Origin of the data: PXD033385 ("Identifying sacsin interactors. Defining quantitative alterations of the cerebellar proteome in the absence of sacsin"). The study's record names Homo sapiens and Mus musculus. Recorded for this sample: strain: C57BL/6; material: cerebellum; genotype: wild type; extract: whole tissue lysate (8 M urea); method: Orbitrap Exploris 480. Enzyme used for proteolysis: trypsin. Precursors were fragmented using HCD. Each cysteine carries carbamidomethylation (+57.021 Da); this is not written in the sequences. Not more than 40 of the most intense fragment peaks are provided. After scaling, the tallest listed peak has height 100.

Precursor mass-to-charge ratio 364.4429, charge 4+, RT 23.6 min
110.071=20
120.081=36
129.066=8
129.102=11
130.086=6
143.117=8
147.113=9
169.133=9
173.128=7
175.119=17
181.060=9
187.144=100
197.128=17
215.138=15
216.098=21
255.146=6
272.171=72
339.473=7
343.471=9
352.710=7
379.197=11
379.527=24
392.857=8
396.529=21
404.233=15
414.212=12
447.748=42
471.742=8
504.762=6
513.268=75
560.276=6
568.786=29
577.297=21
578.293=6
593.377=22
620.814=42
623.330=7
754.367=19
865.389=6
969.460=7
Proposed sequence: TLSQMSHRLEPR
How sure: near certain
PTMs: none | Calculated mass: 1453.7460 Da | Mass error: -2.4 ppm | Intensity explained: 64% | Observed mass: 1453.742 Da
Fragment ions:
a2 187.14
y8++ 513.27
y2 272.17
y7++ 447.75
y10++ 620.81
y9-NH3++ 568.79
int. SQ 216.10
y9++ 577.30
imm. H 110.07
y1 175.12
b2-H2O 197.13
y6++ 404.23
b2 215.14
y10+++ 414.21
y2-NH3 255.15